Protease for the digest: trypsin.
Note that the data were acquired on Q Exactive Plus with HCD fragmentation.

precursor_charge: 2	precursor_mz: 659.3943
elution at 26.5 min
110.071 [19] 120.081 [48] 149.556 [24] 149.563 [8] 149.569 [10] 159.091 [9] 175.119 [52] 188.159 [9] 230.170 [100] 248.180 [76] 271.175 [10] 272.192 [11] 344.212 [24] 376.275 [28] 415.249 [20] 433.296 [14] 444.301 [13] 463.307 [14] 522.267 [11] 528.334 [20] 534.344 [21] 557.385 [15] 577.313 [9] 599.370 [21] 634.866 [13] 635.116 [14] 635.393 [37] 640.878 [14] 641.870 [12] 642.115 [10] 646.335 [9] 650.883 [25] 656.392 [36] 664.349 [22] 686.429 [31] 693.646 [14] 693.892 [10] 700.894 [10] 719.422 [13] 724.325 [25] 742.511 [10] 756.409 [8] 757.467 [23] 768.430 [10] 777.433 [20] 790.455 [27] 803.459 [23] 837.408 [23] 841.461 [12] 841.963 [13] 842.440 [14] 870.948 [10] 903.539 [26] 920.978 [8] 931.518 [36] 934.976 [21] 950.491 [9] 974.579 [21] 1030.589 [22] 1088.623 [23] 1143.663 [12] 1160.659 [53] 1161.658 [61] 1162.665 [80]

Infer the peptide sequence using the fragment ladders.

With m/z 659.3943 and charge 2+, the precursor has a neutral mass of 1316.774 Da.

The y series is read from the C-terminus and starts from water plus a proton (19.018):
y1 175.119: +156.101 = R
y 719.422: +544.303 = a gap (residues unknown)
y 790.455: +71.033 = A
y 903.539: +113.084 = L/I
y 974.579: +71.040 = A
What is left from the last y ion to MH+: 343.20 = N with the terminal +229.16

Beginning at a proton (1.007), read the b ions from the N-terminus:
b1 344.212: +343.205 = N with the terminal +229.16
b2 415.249: +71.037 = A
b3 528.334: +113.085 = L/I
b4 599.370: +71.036 = A
b5 656.392: +57.022 = G
b6 803.459: +147.067 = F
b7 931.518: +128.059 = Q
b8 1030.589: +99.071 = V
b9 1143.663: +113.074 = L/I
Beyond the last b ion, up to the whole peptide (MH+, less water): 156.11 = R

The spectrum matches (+229.16)-NALAGFQVLR, whose calculated mass is 1316.777 Da. Note that the steps do not separate L from I.

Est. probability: 99%
Peak identities: immonium F (120.08), y1 (175.12), tag ion (230.17), y2-17 (271.18), b1 (344.21), b2 (415.25), b3 (528.33), b4 (599.37), precursor-17^2 (650.88), b5 (656.39), y6 (719.42), y7 (790.46), b6 (803.46), y8 (903.54), b7 (931.52), y9 (974.58), b8 (1030.59), b9 (1143.66)